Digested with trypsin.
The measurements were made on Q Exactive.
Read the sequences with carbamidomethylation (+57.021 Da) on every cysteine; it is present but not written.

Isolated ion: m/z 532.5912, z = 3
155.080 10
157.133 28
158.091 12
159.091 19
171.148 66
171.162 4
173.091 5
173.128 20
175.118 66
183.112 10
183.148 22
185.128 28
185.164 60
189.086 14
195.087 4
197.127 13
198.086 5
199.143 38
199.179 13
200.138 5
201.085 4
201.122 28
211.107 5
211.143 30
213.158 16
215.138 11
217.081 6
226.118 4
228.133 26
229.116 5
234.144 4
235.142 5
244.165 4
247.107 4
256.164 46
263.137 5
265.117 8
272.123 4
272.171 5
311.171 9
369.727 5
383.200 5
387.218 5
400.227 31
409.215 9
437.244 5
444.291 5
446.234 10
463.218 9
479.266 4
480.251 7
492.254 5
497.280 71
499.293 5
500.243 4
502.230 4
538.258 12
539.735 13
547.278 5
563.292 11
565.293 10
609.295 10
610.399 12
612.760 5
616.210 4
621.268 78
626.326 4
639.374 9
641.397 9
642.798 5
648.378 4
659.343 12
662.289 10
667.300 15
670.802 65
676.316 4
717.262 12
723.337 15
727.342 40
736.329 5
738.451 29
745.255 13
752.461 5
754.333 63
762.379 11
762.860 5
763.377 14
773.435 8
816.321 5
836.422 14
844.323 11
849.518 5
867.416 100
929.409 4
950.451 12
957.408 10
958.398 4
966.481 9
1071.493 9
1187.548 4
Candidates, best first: no reliable match
Observed mass: 1594.752 Da